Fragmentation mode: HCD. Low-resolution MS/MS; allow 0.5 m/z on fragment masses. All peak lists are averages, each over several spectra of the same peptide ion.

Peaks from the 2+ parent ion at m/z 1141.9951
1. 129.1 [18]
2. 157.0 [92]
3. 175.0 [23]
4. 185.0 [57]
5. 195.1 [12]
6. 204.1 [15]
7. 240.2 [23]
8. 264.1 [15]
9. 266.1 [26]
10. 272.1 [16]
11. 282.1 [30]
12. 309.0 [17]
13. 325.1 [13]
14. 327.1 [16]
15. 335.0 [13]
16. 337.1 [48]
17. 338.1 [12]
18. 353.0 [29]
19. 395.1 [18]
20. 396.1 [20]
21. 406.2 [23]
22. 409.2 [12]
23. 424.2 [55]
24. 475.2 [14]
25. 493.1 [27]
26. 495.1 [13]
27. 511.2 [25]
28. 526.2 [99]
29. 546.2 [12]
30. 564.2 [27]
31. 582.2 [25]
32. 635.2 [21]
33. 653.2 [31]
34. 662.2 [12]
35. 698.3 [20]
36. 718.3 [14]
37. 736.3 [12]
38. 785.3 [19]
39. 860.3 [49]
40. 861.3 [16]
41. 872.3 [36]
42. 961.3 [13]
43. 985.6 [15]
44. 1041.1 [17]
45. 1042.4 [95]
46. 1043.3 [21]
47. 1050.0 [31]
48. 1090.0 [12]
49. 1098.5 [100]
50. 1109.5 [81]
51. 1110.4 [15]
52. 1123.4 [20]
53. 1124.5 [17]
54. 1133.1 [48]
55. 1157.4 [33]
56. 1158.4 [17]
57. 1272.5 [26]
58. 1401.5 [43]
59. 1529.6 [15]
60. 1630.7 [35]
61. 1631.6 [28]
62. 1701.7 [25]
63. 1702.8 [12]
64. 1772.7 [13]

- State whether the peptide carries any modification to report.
  No, none.

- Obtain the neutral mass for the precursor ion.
  Result 2281.976 Da; calc: (m/z − 1.00728) × 2.

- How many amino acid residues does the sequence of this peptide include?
  Its length is 23 residues.

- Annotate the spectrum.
  157.0 [a2+], 175.0 [y1+], 185.0 [b2+], 264.1 [b3-H2O+], 282.1 [b3+], 325.1 [a4+], 335.0 [b4-H2O+], 353.0 [b4+], 395.1 [y3+], 396.1 [a5+], 406.2 [b5-H2O+], 424.2 [b5+], 493.1 [b6-H2O+], 511.2 [b6+], 526.2 [y4+], 564.2 [b7-H2O+], 582.2 [b7+], 635.2 [b8-H2O+], 653.2 [b8+], 698.3 [y6+], 736.3 [b9-H2O+], 785.3 [y7+], 872.3 [y8+], 985.6 [y9+], 1041.1 [y21-H2O++], 1042.4 [y10+], 1043.3 [y10+ isotope], 1050.0 [y21++], 1098.5 [y22++], 1133.1 [precursor-H2O++], 1157.4 [y11+], 1158.4 [y11+ isotope], 1272.5 [y12+], 1401.5 [y13+], 1529.6 [y14+], 1630.7 [y15+], 1631.6 [y15+ isotope], 1701.7 [y16+], 1702.8 [y16+ isotope], 1772.7 [y17+]

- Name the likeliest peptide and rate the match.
  SPPAASAATQEDDGLSSGDMGYR 0.99

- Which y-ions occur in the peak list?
  y1, y3, y4, y6, y7, y8, y9, y10, y11, y12, y13, y14, y15, y16, y17, y21 and y22.

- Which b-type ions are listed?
  b2, b3, b4, b5, b6, b7 and b8.

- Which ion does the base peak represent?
  The peak at m/z 1098.5 comes from y22++, that is, the last 22 residues (PPAASAATQEDDGLSSGDMGYR), charge 2+.